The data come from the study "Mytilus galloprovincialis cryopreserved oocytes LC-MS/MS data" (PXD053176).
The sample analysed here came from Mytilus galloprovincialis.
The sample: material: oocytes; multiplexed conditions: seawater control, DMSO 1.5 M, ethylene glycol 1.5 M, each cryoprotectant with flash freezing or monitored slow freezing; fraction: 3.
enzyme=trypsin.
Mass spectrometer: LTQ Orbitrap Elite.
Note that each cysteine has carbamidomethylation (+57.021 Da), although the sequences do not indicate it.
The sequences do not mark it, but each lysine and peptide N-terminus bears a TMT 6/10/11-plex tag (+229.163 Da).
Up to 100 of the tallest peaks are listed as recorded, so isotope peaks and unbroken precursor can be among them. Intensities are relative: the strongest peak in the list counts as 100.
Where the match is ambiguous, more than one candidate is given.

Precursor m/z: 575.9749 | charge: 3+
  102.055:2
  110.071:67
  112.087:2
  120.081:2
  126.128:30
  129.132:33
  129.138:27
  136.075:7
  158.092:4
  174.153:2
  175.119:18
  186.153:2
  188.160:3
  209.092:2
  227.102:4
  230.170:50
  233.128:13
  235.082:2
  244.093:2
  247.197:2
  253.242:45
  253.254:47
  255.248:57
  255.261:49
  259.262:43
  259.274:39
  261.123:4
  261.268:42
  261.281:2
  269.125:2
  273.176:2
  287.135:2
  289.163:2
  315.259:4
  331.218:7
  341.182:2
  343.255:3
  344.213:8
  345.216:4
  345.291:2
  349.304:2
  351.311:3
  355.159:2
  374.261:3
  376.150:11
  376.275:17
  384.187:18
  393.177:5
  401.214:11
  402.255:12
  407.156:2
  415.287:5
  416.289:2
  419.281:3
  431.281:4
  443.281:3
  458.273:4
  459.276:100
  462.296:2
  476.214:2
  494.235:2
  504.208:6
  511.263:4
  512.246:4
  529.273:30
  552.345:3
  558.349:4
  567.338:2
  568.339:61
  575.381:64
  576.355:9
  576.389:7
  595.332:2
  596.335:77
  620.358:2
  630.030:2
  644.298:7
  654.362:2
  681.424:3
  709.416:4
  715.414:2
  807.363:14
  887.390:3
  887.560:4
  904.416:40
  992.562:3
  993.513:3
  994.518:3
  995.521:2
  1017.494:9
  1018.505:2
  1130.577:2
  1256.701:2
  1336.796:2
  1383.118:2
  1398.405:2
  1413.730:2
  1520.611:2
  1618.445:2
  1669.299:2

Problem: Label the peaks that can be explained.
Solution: 102.055 is E immonium | 110.071 is H immonium | 112.087 is R-NH3 immonium | 126.128 is reporter | 129.132 is reporter | 129.138 is reporter | 136.075 is Y immonium | 158.092 is y1-NH3 | 175.119 is y1 | 209.092 is int(PE-H2O) | 227.102 is int(PE) | 230.170 is intact tag | 233.128 is int(PY-CO) | 244.093 is int(DQ) | 261.123 is int(PY) | 287.135 is y2-NH3 | 331.218 is b1 | 355.159 is int(QPE) | 374.261 is a2 | 376.150 is int(PYD) | 384.187 is y3-NH3 | 401.214 is y3 | 402.255 is b2 | 407.156 is int(YDQ) | 431.281 is a3 | 459.276 is b3 | 504.208 is int(PYDQ) | 511.263 is y4-H2O | 512.246 is y4-NH3 | 529.273 is y4 | 568.339 is a4 | 596.335 is b4 | 644.298 is y5 | 681.424 is a5 | 709.416 is b5 | 807.363 is y6 | 887.390 is y7-NH3 | 904.416 is y7 | 1017.494 is y8 | 1018.505 is y8 M+1 | 1130.577 is y9

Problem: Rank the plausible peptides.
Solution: TAGHILPYDQPER, probability 99%

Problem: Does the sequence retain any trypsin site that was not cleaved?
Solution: No missed cleavages.

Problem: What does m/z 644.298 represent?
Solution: m/z 644.298 is labelled y5, which refers to the last 5 residues (DQPER), charge 1+.